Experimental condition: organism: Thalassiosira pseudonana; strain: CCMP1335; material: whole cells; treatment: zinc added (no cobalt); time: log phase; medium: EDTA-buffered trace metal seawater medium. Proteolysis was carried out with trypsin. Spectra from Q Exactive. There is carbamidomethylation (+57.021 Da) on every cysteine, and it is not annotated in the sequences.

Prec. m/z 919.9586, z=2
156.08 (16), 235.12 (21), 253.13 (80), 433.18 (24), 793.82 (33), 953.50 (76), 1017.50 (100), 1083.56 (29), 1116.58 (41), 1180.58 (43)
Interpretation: MTAELIYPVAIEEGM(ox)R - 60%
Measured neutral mass: 1837.903 Da
Marked peaks:
1017.50 y9
1180.58 y10
433.18 b4
953.50 y9-CH4SO